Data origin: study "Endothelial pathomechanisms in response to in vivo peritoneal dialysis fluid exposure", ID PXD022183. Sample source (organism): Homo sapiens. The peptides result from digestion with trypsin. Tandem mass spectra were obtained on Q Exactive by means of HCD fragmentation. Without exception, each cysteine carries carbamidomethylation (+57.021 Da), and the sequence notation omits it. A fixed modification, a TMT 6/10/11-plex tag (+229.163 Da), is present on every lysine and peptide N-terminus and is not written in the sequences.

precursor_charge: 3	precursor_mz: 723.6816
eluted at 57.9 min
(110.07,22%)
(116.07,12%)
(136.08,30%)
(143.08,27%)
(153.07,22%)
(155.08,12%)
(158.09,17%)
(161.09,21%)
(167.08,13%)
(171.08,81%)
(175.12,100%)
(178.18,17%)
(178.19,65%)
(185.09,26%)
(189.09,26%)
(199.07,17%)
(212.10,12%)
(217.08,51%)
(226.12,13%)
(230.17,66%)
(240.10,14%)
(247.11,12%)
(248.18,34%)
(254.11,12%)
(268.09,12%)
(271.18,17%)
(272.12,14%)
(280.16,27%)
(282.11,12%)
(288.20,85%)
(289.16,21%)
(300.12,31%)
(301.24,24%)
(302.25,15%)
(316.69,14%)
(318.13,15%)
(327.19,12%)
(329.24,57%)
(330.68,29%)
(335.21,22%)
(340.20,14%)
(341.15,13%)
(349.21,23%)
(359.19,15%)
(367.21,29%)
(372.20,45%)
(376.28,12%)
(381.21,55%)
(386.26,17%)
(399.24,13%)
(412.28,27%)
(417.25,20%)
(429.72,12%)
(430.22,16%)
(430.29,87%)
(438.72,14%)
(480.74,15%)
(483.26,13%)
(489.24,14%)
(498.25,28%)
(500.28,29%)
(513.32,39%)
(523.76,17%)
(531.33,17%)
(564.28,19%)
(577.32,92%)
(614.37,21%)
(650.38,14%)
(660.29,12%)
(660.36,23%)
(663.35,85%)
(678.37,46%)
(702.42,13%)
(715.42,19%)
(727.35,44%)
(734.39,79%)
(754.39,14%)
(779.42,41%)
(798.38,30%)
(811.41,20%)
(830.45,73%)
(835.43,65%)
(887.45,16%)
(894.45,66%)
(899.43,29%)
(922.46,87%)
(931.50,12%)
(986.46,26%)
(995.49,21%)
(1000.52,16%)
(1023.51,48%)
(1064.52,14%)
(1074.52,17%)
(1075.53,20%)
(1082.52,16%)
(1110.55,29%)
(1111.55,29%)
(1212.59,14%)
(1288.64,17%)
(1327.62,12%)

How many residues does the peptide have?
Number of residues: 17.

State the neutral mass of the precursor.
2168.023 Da = 3 × (m/z − 1.00728).

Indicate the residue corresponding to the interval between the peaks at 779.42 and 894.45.
The spacing of 115.03 matches aspartate (D), whose residue mass is 115.03.

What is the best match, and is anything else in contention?
VTM(+15.99)TTDTSTSTAYM(+15.99)ELR
Estimated confidence: 0.99

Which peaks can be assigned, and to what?
- Imm-Y, 136.08
- y1-NH3, 158.09
- y1, 175.12
- tag ion, 230.17
- y2-NH3, 271.18
- y2, 288.20
- internal TTD-H2O, 300.12
- a1, 301.24
- internal TTD, 318.13
- b1, 329.24
- y3-H2O, 399.24
- b2-H2O, 412.28
- y3, 417.25
- b2, 430.29
- y4-CH4SO, 500.28
- b3-CH4SO, 513.32
- y4, 564.28
- b3, 577.32
- b4-CH4SO, 614.37
- a4, 650.38
- b4-H2O, 660.36
- y5-CH4SO, 663.35
- b4, 678.37
- b5-CH4SO, 715.42
- y5, 727.35
- y6-CH4SO, 734.39
- b5, 779.42
- y6, 798.38
- b6-CH4SO, 830.45
- y7-CH4SO, 835.43
- b6, 894.45
- y7, 899.43
- y8-CH4SO, 922.46
- b7-CH4SO, 931.50
- y8, 986.46
- b7, 995.49
- y9-CH4SO, 1023.51
- b8-H2O, 1064.52
- b8, 1082.52
- y10-CH4SO, 1110.55
- y10-CH4SO isotope, 1111.55

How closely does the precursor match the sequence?
Calculated m/z 723.6799 implies an error of +2.3 ppm.

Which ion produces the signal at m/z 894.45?
Peak at m/z 894.45, assigned b6: the first 6 residues (VTMTTD), charge 1+.

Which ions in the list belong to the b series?
b1, b2, b3, b4, b5, b6, b7 and b8.